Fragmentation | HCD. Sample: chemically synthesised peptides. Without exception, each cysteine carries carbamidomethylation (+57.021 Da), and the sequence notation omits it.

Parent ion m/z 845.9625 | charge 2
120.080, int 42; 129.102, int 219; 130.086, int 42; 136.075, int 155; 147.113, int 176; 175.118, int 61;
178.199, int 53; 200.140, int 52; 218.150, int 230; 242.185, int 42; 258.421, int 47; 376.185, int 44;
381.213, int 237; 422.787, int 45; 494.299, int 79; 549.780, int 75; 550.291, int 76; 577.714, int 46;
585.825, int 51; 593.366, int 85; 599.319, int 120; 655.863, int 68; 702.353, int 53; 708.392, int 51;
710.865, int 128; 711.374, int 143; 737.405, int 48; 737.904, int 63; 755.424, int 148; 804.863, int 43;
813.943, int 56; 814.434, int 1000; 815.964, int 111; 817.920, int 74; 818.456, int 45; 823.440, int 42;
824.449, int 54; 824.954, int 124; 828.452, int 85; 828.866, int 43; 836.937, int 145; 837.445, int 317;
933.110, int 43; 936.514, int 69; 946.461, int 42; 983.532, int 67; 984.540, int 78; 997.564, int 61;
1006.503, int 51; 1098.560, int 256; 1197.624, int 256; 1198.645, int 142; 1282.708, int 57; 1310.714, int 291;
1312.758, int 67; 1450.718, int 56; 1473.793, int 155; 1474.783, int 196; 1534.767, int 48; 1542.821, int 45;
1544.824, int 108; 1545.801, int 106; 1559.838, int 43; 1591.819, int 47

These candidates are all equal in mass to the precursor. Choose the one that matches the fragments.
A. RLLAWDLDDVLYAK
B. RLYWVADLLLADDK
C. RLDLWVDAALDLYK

Option: A; peptide: RLLAWDLDDVLYAK. b and y ions that find a matching peak: 19 for A, 3 for B and 3 for C.

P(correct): 0.99
Peak assignments: 129.102 (y1-H2O), 130.086 (y1-NH3), 136.075 (Y immonium), 147.113 (y1), 200.140 (y2-H2O), 218.150 (y2), 381.213 (y3), 494.299 (y4), 549.780 (b9++), 593.366 (y5), 599.319 (b10++), 655.863 (b11++), 702.353 (y12-H2O++), 708.392 (y6), 711.374 (y12++), 737.405 (b12++), 737.904 (b12++ isotope), 755.424 (b6), 837.445 (precursor-NH3++), 936.514 (y8), 983.532 (b8), 984.540 (b8 isotope), 1098.560 (b9), 1197.624 (b10), 1310.714 (b11), 1473.793 (b12), 1544.824 (b13)